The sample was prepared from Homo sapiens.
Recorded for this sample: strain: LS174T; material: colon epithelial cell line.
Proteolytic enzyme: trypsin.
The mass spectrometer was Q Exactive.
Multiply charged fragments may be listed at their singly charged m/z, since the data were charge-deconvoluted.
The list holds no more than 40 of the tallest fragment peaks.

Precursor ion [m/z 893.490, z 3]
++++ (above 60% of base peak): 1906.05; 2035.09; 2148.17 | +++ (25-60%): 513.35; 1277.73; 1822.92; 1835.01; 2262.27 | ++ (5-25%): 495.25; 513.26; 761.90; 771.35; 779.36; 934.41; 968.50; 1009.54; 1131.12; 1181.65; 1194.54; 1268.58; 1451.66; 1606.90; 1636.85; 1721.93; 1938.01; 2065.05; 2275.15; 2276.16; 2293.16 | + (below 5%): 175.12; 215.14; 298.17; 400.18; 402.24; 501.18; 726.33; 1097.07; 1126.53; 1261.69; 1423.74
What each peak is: 175.12 y(1); 215.14 TL internal; 400.18 b(5)-H2O; 513.26 b(6)-H2O; 513.35 y(4); 1009.54 y(18)-NH3++; 1131.12 y(20)++; 1181.65 y(21)++; 1277.73 y(11); 1606.90 y(14); 1721.93 y(15); 1835.01 y(16); 1906.05 y(17); 2035.09 y(18); 2148.17 y(19)
Best match: ASGTTLLEALDCILPPTRPTDKPLR (prob. 0.90)
Modified residues: none; Calculated monoisotopic mass: 2677.4473 Da; Share of listed intensity explained: 66%; Backbone bonds with an ion: 11 of 24; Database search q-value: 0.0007; Observed mass: 2677.448 Da; Peptide ends: one end was not made by the enzyme